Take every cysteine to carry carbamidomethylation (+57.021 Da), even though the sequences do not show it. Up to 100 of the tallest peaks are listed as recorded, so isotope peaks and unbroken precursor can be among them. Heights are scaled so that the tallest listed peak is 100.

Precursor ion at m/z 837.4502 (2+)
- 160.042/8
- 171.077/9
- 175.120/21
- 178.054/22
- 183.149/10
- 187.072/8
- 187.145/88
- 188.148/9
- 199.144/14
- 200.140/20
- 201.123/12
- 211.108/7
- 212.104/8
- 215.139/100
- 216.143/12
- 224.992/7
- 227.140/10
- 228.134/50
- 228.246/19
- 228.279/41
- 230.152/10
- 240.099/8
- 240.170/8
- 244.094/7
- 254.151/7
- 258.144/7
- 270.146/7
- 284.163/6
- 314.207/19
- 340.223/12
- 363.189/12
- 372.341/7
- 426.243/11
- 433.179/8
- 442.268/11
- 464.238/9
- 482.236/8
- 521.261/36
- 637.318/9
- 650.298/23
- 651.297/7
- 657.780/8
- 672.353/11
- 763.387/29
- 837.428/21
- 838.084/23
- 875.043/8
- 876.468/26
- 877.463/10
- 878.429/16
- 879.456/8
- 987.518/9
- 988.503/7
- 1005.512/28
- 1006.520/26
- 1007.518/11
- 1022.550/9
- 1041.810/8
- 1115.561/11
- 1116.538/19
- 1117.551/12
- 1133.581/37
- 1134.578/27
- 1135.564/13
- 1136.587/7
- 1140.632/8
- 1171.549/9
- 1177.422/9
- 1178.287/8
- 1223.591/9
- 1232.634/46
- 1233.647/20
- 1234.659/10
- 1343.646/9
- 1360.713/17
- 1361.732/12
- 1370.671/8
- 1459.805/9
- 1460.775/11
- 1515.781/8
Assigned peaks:
363.19,y_3
464.24,y_4
521.26,y_5
650.30,y_6
763.39,y_7
876.47,y_8
1005.51,y_9
1133.58,y_10
1232.63,y_11
1360.71,y_12
215.14,b_2
314.21,b_3
442.27,b_4
258.14,y_2-18
987.52,y_9-18
988.50,y_9-17
1115.56,y_10-18
1116.54,y_10-17
1343.65,y_12-17
672.35,y_12-17^2
187.15,a_2
187.07,int(EG)
200.14,int(VQ-28)
228.13,int(VQ)
188.15,a_2 13C
216.14,b_2 13C
651.30,y_6 13C
1006.52,y_9 13C
1007.52,y_9 13C2
1117.55,y_10-17 13C
1134.58,y_10 13C
1233.65,y_11 13C
1234.66,y_11 13C2
Candidate: TLVQVQELLEGTSEK 0.99
Modified residues: none
Formula: C72H124N18O27
Calculated monoisotopic mass: 1672.8883 Da
Intensity explained: 60%
Bonds covered: 11 of 14
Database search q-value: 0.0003
From protein: Centromere-associated protein E isoform X1 (LOC112452028, A0A6J1PEB3)
Residues: 243-257
Precursor neutral mass: 1672.886 Da

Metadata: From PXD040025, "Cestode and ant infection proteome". The sample was taken from Temnothorax nylanderi. The enzyme used for digestion was trypsin. These are HCD spectra acquired on Q Exactive HF.